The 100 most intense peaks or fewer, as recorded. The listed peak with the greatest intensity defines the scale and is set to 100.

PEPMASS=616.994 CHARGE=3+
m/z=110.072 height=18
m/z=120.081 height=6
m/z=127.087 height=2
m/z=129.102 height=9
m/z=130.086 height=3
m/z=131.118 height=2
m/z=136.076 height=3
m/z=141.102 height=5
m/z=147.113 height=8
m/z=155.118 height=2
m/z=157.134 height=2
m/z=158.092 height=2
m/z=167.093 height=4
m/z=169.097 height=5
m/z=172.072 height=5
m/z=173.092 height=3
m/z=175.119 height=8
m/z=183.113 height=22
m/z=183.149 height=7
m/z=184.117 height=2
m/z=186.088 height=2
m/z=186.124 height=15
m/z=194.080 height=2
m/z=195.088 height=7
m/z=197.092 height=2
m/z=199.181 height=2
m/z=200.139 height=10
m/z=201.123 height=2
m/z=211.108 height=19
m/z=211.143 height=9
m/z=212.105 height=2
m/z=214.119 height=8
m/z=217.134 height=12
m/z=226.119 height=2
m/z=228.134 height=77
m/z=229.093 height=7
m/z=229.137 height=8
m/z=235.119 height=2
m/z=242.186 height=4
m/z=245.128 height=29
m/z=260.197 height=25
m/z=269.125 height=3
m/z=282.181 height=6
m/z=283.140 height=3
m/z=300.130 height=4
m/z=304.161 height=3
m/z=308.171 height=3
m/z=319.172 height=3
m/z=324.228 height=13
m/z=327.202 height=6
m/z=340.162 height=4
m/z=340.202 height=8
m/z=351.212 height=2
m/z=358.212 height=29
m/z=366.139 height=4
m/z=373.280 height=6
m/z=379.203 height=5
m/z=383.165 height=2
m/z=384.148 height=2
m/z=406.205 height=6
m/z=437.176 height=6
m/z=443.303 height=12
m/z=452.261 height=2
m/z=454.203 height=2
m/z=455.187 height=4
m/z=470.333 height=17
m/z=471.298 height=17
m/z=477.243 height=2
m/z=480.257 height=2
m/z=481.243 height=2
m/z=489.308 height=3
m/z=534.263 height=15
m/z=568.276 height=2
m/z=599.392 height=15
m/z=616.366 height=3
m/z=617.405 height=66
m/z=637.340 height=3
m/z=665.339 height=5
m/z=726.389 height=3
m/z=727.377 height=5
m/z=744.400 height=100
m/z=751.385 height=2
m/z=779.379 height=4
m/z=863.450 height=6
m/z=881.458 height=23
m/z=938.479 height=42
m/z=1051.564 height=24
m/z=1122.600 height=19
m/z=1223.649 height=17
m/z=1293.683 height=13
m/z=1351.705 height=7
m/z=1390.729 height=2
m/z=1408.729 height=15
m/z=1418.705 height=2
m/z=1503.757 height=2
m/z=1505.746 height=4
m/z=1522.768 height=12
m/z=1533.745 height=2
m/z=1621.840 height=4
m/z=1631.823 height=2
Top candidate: LNVNGGATALGHPLGASGSR
Conf.: 0.99
PTMs: none
Chemical formula: C77H129N27O26
Monoisotopic mass: 1847.9602 Da
Matched intensity: 56%
Cleavages seen: 15 of 19
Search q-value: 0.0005
Observed mass: 1847.960 Da
Interpreted peaks:
175.119 y1
319.172 y3
406.205 y4
477.243 y5
534.263 y6
744.400 y8
881.458 y9
938.479 y10
1051.564 y11
1122.600 y12
1223.649 y13
1351.705 y15
1408.729 y16
1522.768 y17
1621.840 y18
228.134 b2
327.202 b3
727.377 b8
158.092 y1-NH3
726.389 y8-H2O
863.450 y9-H2O
1390.729 y16-H2O
1505.746 y17-NH3
211.108 b2-NH3
480.257 b5-H2O
481.243 b5-NH3
200.139 a2
167.093 int GH-CO
172.072 int NG
173.092 int AT
183.149 int PL-CO
186.088 int GGA
186.124 int NV-CO
195.088 int GH
211.143 int PL
214.119 int NV
229.093 int NGG
235.119 int HP
300.130 int NGGA
308.171 int LGH
110.072 imm(H)
229.137 b2 M+1

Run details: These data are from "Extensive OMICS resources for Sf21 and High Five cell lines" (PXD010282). The study's record names Spodoptera frugiperda and Trichoplusia ni. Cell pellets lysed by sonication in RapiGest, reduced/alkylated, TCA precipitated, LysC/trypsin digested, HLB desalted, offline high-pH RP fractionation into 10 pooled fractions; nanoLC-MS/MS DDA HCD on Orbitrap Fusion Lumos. The sample: strain: Sf21; material: cells; extract: tryptic peptides, high pH reversed-phase prefractionated; method: MaxQuant Andromeda peak list, HCD FTMS. Cleavage enzyme: trypsin. Fragments with a clear isotope pattern were recalculated as singly charged ions.